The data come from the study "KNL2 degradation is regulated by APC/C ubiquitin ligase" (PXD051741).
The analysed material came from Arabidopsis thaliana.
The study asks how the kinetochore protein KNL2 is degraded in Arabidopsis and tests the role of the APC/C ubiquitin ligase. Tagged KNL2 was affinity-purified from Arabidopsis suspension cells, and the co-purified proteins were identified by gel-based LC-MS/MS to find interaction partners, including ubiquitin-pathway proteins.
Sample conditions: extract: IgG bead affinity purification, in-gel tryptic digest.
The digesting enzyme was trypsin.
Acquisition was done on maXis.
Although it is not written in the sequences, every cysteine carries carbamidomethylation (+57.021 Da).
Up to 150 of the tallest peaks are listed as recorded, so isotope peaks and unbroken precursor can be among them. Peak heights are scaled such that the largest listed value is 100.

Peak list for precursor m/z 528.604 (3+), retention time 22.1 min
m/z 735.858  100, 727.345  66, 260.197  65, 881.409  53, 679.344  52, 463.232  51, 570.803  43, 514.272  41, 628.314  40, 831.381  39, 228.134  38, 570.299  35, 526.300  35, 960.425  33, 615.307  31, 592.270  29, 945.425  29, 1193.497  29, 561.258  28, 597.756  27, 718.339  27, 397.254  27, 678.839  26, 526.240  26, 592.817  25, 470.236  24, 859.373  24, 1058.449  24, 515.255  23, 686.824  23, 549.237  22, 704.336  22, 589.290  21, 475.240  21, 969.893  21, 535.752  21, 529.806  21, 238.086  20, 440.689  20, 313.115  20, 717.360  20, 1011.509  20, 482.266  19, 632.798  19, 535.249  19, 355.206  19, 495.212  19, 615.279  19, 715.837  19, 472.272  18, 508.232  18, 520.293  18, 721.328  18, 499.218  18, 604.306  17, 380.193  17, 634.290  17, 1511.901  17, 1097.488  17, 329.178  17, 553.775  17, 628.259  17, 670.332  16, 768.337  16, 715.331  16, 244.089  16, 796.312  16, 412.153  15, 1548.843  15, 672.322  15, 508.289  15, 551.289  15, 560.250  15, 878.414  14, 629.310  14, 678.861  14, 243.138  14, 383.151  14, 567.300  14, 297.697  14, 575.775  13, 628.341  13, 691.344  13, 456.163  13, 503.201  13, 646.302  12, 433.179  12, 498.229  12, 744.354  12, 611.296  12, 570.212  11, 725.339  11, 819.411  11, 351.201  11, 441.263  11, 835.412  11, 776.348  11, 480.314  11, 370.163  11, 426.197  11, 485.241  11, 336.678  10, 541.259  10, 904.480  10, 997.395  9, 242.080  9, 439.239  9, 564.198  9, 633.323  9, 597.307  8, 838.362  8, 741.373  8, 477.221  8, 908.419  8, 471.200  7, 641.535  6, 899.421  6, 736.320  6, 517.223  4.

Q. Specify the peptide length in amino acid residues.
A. Length: 13 residues.

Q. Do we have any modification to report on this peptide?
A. Nope.

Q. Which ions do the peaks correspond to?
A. y12++ at 735.858 | y12-NH3++ at 727.345 | y2+ at 260.197 | b8-H2O++ at 463.232 | y9++ at 570.803 | y8++ at 514.272 | y10++ at 628.314 | b2+ at 228.134 | y4+ at 526.300 | y3+ at 397.254 | y11++ at 678.839 | internal EHI at 380.193 | b3+ at 329.178 | y11-NH3++ at 670.332 | y4-H2O+ at 508.289 | b4-H2O+ at 426.197

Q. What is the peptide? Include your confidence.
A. LNTDLTERDEHIK
Estimated probability: 0.98

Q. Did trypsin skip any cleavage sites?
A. No cut occurred after R8, so the count is 1.

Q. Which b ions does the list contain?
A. b2 and b3.

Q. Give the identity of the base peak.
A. The signal at m/z 735.858 corresponds to y12++, namely the last 12 residues (NTDLTERDEHIK), charge 2+.

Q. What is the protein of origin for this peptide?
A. Structural maintenance of chromosomes protein 3 (SMC3, Q56YN8), residues 423 to 435; number of other genes with the same peptide: 4.